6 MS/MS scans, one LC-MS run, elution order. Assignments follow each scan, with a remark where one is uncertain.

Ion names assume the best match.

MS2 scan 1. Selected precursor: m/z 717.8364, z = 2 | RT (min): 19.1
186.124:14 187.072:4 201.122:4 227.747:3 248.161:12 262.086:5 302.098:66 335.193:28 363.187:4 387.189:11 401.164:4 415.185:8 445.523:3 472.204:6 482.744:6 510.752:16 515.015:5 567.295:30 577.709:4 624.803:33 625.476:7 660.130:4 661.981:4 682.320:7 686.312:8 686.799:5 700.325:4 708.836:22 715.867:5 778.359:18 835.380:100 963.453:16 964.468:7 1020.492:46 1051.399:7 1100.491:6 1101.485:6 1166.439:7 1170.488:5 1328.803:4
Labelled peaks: y2 +TK 248.161 | y3 +S 335.193 | y7 778.359 | y8 +G 835.380 | y10 +GK 1020.492 | y10^2 510.752 | y11^2 +L 567.295 | y12^2 +D 624.803 | y13^2 +D 682.320 | b2 +AD 187.072 | b3 +D 302.098 | b4 +L 415.185 | b5 +G 472.204 | b11 1100.491 | b12-NH3 1170.488 | a4 387.189 | precursor-H2O^2 708.836 | internal GK 186.124 | b11 isotope 1101.485
Assignment: ADDLGKGGNEE(me)STK (0.45) / ADDLGKGGNE(me)ESTK (0.40)
The peaks do not settle the modification site.

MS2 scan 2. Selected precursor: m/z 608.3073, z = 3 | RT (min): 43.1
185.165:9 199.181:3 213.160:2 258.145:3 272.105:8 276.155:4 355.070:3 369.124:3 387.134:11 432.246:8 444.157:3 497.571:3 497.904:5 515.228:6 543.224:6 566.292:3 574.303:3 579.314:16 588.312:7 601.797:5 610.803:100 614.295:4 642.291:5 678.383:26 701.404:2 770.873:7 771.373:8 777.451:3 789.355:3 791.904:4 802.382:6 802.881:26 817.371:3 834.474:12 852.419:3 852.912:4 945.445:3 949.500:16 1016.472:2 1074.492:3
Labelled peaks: y6 588.312 | y9 +GGD 817.371 | y10 +Q 945.445 | a2 199.181
Assignment: IIKDFM(ox)IQGGDPTGTGR at M+1 (0.30) / IIKDFM(ox)IQ(deam)GGDPTGTGR (0.05) / anything else (0.65)
The extra dalton could be deamidation or an isotope peak.

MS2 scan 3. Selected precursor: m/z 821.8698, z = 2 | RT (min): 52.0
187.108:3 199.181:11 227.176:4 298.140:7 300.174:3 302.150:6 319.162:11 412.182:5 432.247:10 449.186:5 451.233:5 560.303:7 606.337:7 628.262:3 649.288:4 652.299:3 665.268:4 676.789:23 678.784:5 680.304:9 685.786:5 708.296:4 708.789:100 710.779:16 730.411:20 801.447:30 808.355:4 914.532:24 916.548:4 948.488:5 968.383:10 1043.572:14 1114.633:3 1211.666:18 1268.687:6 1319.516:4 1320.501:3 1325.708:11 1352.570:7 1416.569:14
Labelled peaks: y3 +FT(fo)R 451.233 | y6 +GGD 680.304 | y7 +Q 808.355 | y8 +C(cam) 968.383 | y11 +GFM(ox) 1319.516 | y12 +P 1416.569 | y12^2 708.789 | b2 +II 227.176 | y12-CH4SO 1352.570 | y12-CH4SO^2 676.789 | a2 199.181 | internal PGF 302.150 | internal PGFM(ox) 449.186
Assignment: IIPGFM(ox)C(cam)QGGDFT(fo)R (0.40) / anything else (0.60)

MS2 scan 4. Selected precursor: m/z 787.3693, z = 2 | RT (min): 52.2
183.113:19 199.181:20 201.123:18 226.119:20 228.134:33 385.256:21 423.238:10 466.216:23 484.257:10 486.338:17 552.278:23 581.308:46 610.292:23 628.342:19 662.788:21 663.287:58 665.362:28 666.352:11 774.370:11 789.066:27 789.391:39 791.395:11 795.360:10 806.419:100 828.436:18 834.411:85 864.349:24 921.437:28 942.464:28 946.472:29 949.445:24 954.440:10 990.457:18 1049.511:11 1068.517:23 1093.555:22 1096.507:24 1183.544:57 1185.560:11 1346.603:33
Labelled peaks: y5 610.292 | y7 +PV 806.419 | y8 +D 921.437 | y9 +F 1068.517 | y10 +S(fo) 1183.544 | y11 +Y 1346.603 | b3 +GAV 228.134 | y7-NH3 789.391
Assignment: GAVYS(fo)FDPVGSYQR (0.35) / anything else (0.65)

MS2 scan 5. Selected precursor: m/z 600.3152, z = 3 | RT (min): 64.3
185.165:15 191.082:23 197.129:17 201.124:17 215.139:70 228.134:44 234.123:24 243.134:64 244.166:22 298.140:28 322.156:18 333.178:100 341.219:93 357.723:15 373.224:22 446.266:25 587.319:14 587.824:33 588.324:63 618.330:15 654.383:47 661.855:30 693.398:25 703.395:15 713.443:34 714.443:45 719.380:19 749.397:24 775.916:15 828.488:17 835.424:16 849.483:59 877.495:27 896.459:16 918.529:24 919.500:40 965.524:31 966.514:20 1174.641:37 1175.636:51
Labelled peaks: y3 +GEK 333.178 | y4 +I 446.266 | b8 749.397 | b10 +LG 919.500
Assignment: VAHALAEGLGVIAC(triox)IGEK (0.30) / anything else (0.70)

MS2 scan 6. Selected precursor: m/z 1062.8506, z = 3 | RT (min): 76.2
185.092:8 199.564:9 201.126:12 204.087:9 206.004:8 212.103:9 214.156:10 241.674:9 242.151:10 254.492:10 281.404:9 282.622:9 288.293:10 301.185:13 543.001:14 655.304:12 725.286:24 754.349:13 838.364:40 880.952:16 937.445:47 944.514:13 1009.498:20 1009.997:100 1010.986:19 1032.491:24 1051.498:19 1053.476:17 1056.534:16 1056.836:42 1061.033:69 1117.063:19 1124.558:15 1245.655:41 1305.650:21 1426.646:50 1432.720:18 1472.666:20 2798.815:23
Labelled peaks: y6 725.286 | y7 +L 838.364 | y8 +V 937.445 | y13 1426.646 | b2 +QL 242.151 | a2 214.156 | precursor-NH3^3 1056.836
Assignment: QLYEEEIRELQSQISDTSVVLSM(ox)DNSR at M+1 (0.40) / QLYEEEIRELQ(deam)SQISDTSVVLSM(ox)DNSR (0.15) / anything else (0.45)
The extra dalton could be deamidation or an isotope peak.

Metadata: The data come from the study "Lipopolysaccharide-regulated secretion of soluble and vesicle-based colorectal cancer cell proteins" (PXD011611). The origin of the sample is Homo sapiens. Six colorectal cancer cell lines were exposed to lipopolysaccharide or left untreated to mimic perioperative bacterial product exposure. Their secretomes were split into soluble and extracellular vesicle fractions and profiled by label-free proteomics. enzyme=trypsin. Spectra were acquired by HCD fragmentation; the instrument was Q Exactive.